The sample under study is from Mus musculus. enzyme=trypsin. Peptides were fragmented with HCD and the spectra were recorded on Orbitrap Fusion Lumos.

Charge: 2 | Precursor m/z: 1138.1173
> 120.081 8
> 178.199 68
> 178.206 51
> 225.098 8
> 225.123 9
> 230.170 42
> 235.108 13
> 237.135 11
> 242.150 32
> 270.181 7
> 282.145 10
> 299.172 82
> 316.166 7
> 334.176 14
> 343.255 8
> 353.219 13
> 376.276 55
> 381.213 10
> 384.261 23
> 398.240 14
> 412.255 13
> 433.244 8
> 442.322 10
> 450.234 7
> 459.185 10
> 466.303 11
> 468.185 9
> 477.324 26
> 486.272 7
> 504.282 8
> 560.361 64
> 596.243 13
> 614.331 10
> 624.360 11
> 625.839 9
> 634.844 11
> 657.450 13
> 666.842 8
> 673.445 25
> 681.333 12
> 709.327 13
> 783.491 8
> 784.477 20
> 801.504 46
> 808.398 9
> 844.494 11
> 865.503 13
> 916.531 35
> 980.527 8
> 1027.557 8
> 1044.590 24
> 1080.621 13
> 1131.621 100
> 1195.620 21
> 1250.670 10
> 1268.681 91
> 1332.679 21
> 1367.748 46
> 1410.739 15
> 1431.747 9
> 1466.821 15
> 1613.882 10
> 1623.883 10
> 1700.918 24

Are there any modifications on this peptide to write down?
Yes, as follows: oxidation on M16 and a TMT 6/10/11-plex tag on K18.

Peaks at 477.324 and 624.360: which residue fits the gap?
Delta = 147.036; match: methionine (M) with oxidation (residue mass 147.035).

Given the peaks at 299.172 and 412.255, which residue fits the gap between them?
A gap of 113.083 fits leucine or isoleucine (L/I), residue mass 113.084.

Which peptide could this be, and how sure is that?
  LQGLVSFVVHSQDQIM[Oxidation]TK[TMT6plex] - 0.99

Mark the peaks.
Imm-F 120.081, b2-NH3 225.123, tag ion 230.170, b2 242.150, int(GLV) 270.181, b3-NH3 282.145, b3 299.172, int(VSF-H2O) 316.166, int(VSF) 334.176, y1 376.276, a4 384.261, int(QGLV) 398.240, b4 412.255, int(VSFV) 433.244, int(SQDQ) 459.185, int(HSQD) 468.185, y2 477.324, y3-CH4SO 560.361, y3 624.360, y9-CH4SO^2 634.844, y9^2 666.842, y4-CH4SO 673.445, y5-CH4SO 801.504, b8 844.494, y5 865.503, y6-CH4SO 916.531, y6 980.527, y7-CH4SO 1044.590, b10 1080.621, y8-CH4SO 1131.621, y8 1195.620, y9-CH4SO 1268.681, y9 1332.679, y10-CH4SO 1367.748, b13 1410.739, y10 1431.747, y11-CH4SO 1466.821, y12-CH4SO 1613.882, y13-CH4SO 1700.918

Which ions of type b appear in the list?
b2, b3, b4, b8, b10 and b13.

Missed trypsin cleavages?
Zero.